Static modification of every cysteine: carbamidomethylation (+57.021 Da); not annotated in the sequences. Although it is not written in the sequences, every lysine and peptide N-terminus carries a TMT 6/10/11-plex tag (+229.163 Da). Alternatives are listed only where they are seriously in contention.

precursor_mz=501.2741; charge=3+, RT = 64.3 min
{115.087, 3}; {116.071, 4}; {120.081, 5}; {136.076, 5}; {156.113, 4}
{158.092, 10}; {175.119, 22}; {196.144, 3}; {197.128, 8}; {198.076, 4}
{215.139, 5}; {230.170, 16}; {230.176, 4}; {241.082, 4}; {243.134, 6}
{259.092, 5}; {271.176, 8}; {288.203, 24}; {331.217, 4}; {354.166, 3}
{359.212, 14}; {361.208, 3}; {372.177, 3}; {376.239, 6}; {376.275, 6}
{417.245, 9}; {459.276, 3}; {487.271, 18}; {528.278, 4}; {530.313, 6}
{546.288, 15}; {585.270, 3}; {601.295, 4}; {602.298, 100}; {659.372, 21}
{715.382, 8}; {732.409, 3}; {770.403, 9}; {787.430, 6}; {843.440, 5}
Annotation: 175.119 [y1 +R], 288.203 [y2 +L], 417.245 [y3 +E], 546.288 [y4 +E], 659.372 [y5 +L], 787.430 [y6 +Q], 359.212 [b1 +E], 487.271 [b2 +Q], 602.298 [b3 +D], 715.382 [b4 +L], 843.440 [b5 +Q], 158.092 [y1-NH3], 271.176 [y2-NH3], 528.278 [y4-H2O], 770.403 [y6-NH3], 585.270 [b3-NH3], 331.217 [a1], 459.276 [a2], 215.139 [internal-LE-CO], 241.082 [internal-EE-H2O], 243.134 [internal-LE], 259.092 [internal-EE], 354.166 [internal-LEE-H2O], 372.177 [internal-LEE], 230.170 [tag ion]
Putative IDs:
#1 EQDLQLEELR - 99%
Modifications: only the fixed ones; Monoisotopic mass: 1500.7987 Da; Explained intensity: 83%; Protein match: General vesicular transport factor p115 (USO1, O60763); Position in protein: 661-670; Observed mass: 1500.800 Da; Stretches of unproven order: none

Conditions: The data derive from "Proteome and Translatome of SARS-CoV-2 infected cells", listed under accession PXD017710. This sample is of Homo sapiens origin. Recorded for this sample: run type: fraction series; material: cells; fraction: 1. Enzyme: trypsin. Acquired on Q Exactive HF with HCD.